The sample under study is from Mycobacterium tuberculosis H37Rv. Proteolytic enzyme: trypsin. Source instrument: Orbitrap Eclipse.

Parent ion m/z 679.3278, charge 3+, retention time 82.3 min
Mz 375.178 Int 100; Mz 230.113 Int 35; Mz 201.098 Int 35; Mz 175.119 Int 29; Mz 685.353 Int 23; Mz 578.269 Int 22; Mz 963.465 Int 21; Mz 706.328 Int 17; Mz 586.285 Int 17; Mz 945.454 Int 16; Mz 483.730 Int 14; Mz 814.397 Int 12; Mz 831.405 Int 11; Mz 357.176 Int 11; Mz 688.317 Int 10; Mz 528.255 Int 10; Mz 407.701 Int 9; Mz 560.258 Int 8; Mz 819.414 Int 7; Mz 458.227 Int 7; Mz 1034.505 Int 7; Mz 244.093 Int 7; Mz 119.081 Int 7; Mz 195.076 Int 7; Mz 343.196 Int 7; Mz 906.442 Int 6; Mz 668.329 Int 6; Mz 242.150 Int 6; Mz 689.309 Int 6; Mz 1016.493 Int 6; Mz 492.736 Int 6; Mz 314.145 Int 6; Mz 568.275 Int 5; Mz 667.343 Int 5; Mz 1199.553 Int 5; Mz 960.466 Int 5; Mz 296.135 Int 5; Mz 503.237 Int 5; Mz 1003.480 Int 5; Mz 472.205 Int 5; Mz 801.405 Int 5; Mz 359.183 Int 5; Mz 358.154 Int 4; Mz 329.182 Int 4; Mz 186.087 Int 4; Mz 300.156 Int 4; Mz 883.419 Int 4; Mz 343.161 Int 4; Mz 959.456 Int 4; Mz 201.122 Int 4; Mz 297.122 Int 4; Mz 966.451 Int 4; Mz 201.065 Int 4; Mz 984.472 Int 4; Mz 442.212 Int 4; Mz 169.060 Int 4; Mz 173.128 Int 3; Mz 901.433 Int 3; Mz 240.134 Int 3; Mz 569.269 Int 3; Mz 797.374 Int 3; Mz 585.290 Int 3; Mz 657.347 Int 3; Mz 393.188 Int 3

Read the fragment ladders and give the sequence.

Precursor m/z = 679.3278, charge = 3+, neutral mass = 2034.962 Da.

y-ion series, C-terminus onward, starting at 19.018 (water plus a proton):
y1 175.119: +156.101 = R
y ion 393.188: +218.069 = a gap consistent with A + M(+15.99), or M + S
y ion 578.269: +185.081 = a gap consistent with A + N, or G + Q
y ion 706.328: +128.059 = Q
y ion 819.414: +113.086 = L/I
y ion 906.442: +87.028 = S
y ion 963.465: +57.023 = G
y ion 1034.505: +71.040 = A
From the last y ion up to MH+: 1001.46 = a gap (residues unknown)

Stepping through the b ions from the N-terminus, beginning from a proton (1.007):
b2 230.113: +229.106 = a gap consistent with Q + T
b3 343.196: +113.083 = L/I
b4 458.227: +115.031 = D
b5 586.285: +128.058 = Q
b6 685.353: +99.068 = V
b7 814.397: +129.044 = E
b8 901.433: +87.036 = S

Joining the ladders at b 901.433 and y 1034.505: 101.04 = T

Together the steps give [229.106]LDQVESTAGSLQ[185.081][218.069]R, with each open stretch written as its mass. Read L as L or I.

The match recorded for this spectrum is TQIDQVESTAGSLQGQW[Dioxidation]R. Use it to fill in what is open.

- TQ: calculated 229.106, observed 229.106
- GQ: calculated 185.080, observed 185.081
- W[Dioxidation]: calculated 218.069, observed 218.069
Its calculated mass is 2034.961 Da, and the precursor gives 2034.962.

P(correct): 90%
Labelled peaks: {"175.12": "y1", "393.19": "y2", "578.27": "y4", "706.33": "y5", "819.41": "y6", "906.44": "y7", "963.47": "y8", "1034.51": "y9", "568.28": "y10^2", "230.11": "b2", "343.20": "b3", "458.23": "b4", "586.29": "b5", "685.35": "b6", "814.40": "b7", "901.43": "b8", "375.18": "y2-H2O", "503.24": "y3-H2O", "560.26": "y4-H2O", "689.31": "y5-NH3", "945.45": "y8-H2O", "1016.49": "y9-H2O", "959.46": "y17-NH3^2", "667.34": "b6-H2O", "668.33": "b6-NH3", "797.37": "b7-NH3", "883.42": "b8-H2O", "984.47": "b9-H2O", "1199.55": "b12-H2O", "173.13": "internal SL-CO", "186.09": "internal QG", "201.12": "internal SL", "242.15": "internal QI", "244.09": "internal DQ", "314.15": "internal QGQ", "329.18": "internal SLQ", "343.16": "internal DQV", "357.18": "internal QID", "472.21": "internal DQVE"}